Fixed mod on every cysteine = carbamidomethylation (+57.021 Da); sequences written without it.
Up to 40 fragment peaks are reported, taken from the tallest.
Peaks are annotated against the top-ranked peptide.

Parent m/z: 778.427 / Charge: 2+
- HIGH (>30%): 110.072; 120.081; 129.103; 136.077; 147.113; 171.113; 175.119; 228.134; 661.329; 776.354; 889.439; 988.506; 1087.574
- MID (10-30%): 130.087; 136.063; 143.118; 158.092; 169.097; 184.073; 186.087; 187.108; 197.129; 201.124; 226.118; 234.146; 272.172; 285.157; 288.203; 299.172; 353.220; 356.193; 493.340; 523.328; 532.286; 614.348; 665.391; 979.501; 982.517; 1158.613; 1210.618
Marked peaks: 175.119 [y1] | 532.286 [y6] | 661.329 [y7] | 776.354 [y8] | 889.439 [y9] | 988.506 [y10] | 1087.574 [y11] | 1158.613 [y12] | 171.113 [b2] | 158.092 [y1-17] | 143.118 [a2] | 285.157 [int NAV] | 299.172 [int LNA]
Putative peptide: GLLNAVVIDESAAAGR
Assignment confidence: 0.99
Monoisotopic mass: 1554.8366 Da; Explained intensity: 40%; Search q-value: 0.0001; Organism: Neurospora crassa; Residues whose order the peaks leave open: G1-L2, L3-N4, S11-G15

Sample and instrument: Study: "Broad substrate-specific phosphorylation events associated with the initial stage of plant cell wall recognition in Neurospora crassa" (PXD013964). The sample is from Neurospora crassa. The enzyme used for digestion was trypsin. The mass spectrometer used for acquisition was Q Exactive.